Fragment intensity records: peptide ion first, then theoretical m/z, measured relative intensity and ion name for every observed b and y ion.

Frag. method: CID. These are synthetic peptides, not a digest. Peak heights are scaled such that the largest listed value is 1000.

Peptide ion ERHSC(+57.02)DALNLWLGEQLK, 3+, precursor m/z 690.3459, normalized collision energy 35
194.63: 1 = y3²⁺
212.11: 8 = b3²⁺
259.15: 5 = y4²⁺
260.20: 18 = y2
286.15: 22 = b2
344.21: 9 = y6²⁺
388.26: 53 = y3
393.15: 25 = b6²⁺
423.21: 16 = b3
428.67: 165 = b7²⁺
437.25: 71 = y7²⁺
485.21: 171 = b8²⁺
493.79: 44 = y8²⁺
510.24: 31 = b4
517.30: 126 = y4
542.24: 442 = b9²⁺
550.81: 85 = y9²⁺
574.32: 720 = y5
598.78: 987 = b10²⁺
607.35: 47 = y10²⁺
670.27: 219 = b5
691.82: 2 = b11²⁺
700.38: 20 = y12²⁺
748.36: 1000 = b12²⁺
776.87: 160 = b13²⁺
780.40: 51 = y13²⁺
785.30: 77 = b6
841.39: 144 = b14²⁺
856.34: 97 = b7
873.48: 550 = y7
892.44: 56 = y15²⁺
905.42: 151 = b15²⁺
961.96: 177 = b16²⁺
969.42: 102 = b8
970.49: 99 = y16²⁺
986.57: 142 = y8
1083.46: 45 = b9
1100.61: 122 = y9
1196.55: 50 = b10
1213.69: 27 = y10
1284.73: 16 = y11
1399.76: 1 = y12
1646.82: 3 = y14

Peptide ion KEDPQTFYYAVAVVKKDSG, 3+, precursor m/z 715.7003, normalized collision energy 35
258.14: 15 = b2
317.18: 3 = y6²⁺
350.17: 2 = b6²⁺
366.72: 19 = y7²⁺
373.17: 143 = b3
402.23: 38 = y8²⁺
406.19: 38 = y4
451.77: 40 = y9²⁺
470.22: 8 = b4
487.29: 31 = y10²⁺
505.23: 19 = b8²⁺
534.29: 113 = y5
568.82: 36 = y11²⁺
586.77: 53 = b9²⁺
598.28: 26 = b5
622.29: 101 = b10²⁺
633.36: 152 = y6
650.35: 42 = y12²⁺
671.82: 64 = b11²⁺
699.33: 49 = b6
707.34: 48 = b12²⁺
723.89: 9 = y13²⁺
732.43: 134 = y7
756.87: 30 = b13²⁺
774.41: 29 = y14²⁺
803.46: 193 = y8
806.41: 44 = b14²⁺
838.44: 13 = y15²⁺
846.40: 53 = b7
870.45: 16 = b15²⁺
886.96: 1000 = y16²⁺
902.53: 105 = y9
934.50: 36 = b16²⁺
944.48: 274 = y17²⁺
973.57: 67 = y10
992.01: 57 = b17²⁺
1009.00: 328 = y18²⁺
1009.46: 328 = b8
1035.53: 12 = b18²⁺
1136.63: 27 = y11
1172.53: 30 = b9
1243.56: 72 = b10
1299.69: 10 = y12
1342.63: 21 = b11
1446.76: 4 = y13
1512.74: 4 = b13
1547.81: 6 = y14
1611.81: 8 = b14

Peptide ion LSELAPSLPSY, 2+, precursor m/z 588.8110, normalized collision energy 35
182.08: 48 = y1
201.12: 9 = b2
269.11: 9 = y2
330.17: 26 = b3
366.17: 125 = y3
443.25: 39 = b4
479.25: 23 = y4
514.29: 659 = b5
566.28: 142 = y5
611.34: 18 = b6
663.33: 1000 = y6
698.37: 18 = b7
734.37: 74 = y7
811.46: 117 = b8
847.46: 15 = y8
908.51: 5 = b9
976.50: 6 = y9
995.54: 57 = b10
1063.53: 1 = y10

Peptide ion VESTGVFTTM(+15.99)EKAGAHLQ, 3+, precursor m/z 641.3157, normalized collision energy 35
199.11: 1 = y3²⁺
229.12: 65 = b2
260.16: 2 = y2
263.14: 1 = y5²⁺
316.15: 13 = b3
397.22: 4 = y3
417.20: 5 = b4
427.23: 2 = y8²⁺
468.26: 2 = y4
474.22: 7 = b5
500.75: 11 = y9²⁺
525.28: 4 = y5
551.27: 28 = y10²⁺
573.29: 18 = b6
596.32: 16 = y6
601.80: 32 = y11²⁺
663.82: 1 = b12²⁺
675.33: 210 = y12²⁺
699.33: 3 = b13²⁺
720.36: 5 = b7
724.86: 76 = y13²⁺
753.37: 172 = y14²⁺
763.36: 1 = b15²⁺
803.90: 122 = y15²⁺
821.40: 26 = b8
831.89: 7 = b16²⁺
847.41: 1000 = y16²⁺
853.45: 8 = y8
888.44: 29 = b17²⁺
911.94: 76 = y17²⁺
922.45: 1 = b9
1000.49: 1 = y9
1069.49: 1 = b10
1101.54: 1 = y10
1198.53: 1 = b11
1202.58: 1 = y11
1349.65: 1 = y12

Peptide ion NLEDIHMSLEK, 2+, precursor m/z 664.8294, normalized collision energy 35
228.13: 144 = b2
276.16: 70 = y2
304.16: 14 = y5²⁺
357.18: 154 = b3
372.69: 29 = y6²⁺
389.24: 97 = y3
427.20: 27 = b7²⁺
429.23: 77 = y7²⁺
470.71: 166 = b8²⁺
472.20: 257 = b4
476.27: 285 = y4
527.26: 75 = b9²⁺
551.27: 614 = y9²⁺
585.29: 111 = b5
591.78: 44 = b10²⁺
607.31: 676 = y5
607.81: 676 = y10²⁺
722.35: 203 = b6
744.37: 781 = y6
853.39: 188 = b7
857.45: 353 = y7
940.42: 91 = b8
972.48: 722 = y8
1053.50: 73 = b9
1101.52: 1000 = y9
1182.55: 216 = b10
1214.61: 22 = y10